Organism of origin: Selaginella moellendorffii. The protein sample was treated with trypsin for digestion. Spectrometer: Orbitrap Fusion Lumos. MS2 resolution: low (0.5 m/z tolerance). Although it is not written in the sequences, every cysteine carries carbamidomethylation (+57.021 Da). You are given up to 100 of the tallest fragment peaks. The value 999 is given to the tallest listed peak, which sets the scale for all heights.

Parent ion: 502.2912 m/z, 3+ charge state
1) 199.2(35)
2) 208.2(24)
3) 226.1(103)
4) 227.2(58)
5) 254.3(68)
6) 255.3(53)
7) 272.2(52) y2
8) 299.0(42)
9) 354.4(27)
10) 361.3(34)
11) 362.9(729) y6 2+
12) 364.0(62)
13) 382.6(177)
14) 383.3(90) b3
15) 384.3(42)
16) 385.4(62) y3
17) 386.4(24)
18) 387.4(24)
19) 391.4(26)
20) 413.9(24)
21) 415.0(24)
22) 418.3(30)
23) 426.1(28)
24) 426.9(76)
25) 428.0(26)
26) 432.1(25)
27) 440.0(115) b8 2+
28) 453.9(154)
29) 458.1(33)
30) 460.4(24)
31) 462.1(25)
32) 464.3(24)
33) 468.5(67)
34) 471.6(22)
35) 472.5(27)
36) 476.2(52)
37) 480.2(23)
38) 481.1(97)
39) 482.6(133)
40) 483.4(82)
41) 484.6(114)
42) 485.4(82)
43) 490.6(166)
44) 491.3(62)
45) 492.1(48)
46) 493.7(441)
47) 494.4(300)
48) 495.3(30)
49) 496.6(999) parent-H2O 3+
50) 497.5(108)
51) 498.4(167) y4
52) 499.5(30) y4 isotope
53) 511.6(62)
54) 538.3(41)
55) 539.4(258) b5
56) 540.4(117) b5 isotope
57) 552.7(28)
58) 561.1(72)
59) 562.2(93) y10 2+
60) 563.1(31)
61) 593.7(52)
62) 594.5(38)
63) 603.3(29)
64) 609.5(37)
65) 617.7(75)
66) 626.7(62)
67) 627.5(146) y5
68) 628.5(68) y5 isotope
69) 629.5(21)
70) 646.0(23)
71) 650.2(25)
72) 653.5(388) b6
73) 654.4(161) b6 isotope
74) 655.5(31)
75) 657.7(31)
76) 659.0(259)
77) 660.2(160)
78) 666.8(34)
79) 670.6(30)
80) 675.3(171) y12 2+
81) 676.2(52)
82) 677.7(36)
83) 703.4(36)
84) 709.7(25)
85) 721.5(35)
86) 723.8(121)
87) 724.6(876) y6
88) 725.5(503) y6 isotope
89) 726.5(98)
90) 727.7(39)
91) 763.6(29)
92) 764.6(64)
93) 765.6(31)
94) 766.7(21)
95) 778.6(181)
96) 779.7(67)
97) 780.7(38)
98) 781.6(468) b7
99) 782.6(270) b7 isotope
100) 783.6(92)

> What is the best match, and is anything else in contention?
RPEGVNKPELLPR - firm, 99%

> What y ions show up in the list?
y2, y3, y4, y5, y6, y10 and y12.

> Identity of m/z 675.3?
The ion y12 2+ accounts for m/z 675.3: the last 12 residues (PEGVNKPELLPR), charge 2+.

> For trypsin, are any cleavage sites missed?
Count: 0.